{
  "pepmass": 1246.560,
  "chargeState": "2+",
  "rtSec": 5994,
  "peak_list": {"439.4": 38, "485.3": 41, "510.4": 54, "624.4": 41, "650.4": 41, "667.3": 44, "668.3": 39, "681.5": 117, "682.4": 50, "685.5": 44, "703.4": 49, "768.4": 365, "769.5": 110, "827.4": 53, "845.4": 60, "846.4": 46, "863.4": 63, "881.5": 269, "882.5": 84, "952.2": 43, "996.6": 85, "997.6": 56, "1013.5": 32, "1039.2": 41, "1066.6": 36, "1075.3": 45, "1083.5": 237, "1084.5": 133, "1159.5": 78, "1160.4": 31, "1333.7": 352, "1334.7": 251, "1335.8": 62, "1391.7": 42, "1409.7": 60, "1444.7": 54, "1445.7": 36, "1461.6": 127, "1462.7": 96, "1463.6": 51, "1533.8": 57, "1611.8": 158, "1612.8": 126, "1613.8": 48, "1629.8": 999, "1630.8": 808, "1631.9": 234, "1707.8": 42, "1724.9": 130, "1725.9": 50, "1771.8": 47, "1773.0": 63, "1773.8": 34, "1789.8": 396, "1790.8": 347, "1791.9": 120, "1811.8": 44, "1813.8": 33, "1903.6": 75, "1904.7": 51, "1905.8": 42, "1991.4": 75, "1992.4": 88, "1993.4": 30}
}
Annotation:
| m/z | ion |
|---|---|
| 439.4 | y(3) +TYR |
| 510.4 | y(4) +A |
| 624.4 | y(5) +N |
| 681.5 | y(6) +G |
| 768.4 | y(7) +S |
| 881.5 | y(8) +I |
| 996.6 | y(9) +D |
| 1083.5 | y(10) +S |
| 1333.7 | y(12) +SY |
| 667.3 | y(12)(2+) |
| 1461.6 | y(13) +Q |
| 1629.8 | y(15) +PA |
| 1789.8 | y(16) +C(cam) |
| 952.2 | y(17)(2+) +L |
| 1039.2 | y(19)(2+) +SS |
| 703.4 | b(7) |
| 1159.5 | b(11) |
| 1409.7 | b(13) +SY |
| 1611.8 | b(15) +SD |
| 1724.9 | b(16) +I |
| 1811.8 | b(17) +S |
| 1066.6 | y(10)-NH3 |
| 1444.7 | y(13)-NH3 |
| 1771.8 | y(16)-H2O |
| 485.3 | b(5)-H2O |
| 685.5 | b(7)-H2O |
| 845.4 | b(8)-H2O |
| 1013.5 | b(10)-H2O |
| 1391.7 | b(13)-H2O |
| 1707.8 | b(16)-NH3 |
| 682.4 | y(6) 13C |
| 769.5 | y(7) 13C |
| 882.5 | y(8) 13C |
| 997.6 | y(9) 13C |
| 1084.5 | y(10) 13C |
| 1160.4 | b(11) 13C |
| 1334.7 | y(12) 13C |
| 1445.7 | y(13)-NH3 13C |
| 1462.7 | y(13) 13C |
| 1612.8 | b(15) 13C |
| 1630.8 | y(15) 13C |
| 1725.9 | b(16) 13C |
| 1790.8 | y(16) 13C |
Rank 1: TQDASSLC(cam)PAQSYSDISGNATYR (confidence 0.99)
Bond coverage: 14 of 22
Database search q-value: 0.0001
Species: Bdellovibrio bacteriovorus
Observed mass: 2491.105 Da
Order not fixed by the main ion series: T1-A4, P9-A10, S12-Y13, T21-R23

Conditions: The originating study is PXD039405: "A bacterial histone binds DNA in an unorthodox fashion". The sample: organism: Bdellovibrio bacteriovorus; material: cells; extract: sucrose gradient top fraction (soluble cytosolic proteins); method: LTQ Orbitrap Velos, CID, 120 min stepped gradient. Cleavage enzyme: trypsin. Fragmentation mode: CID. Fragments were measured at unit resolution, so match them within 0.5 m/z.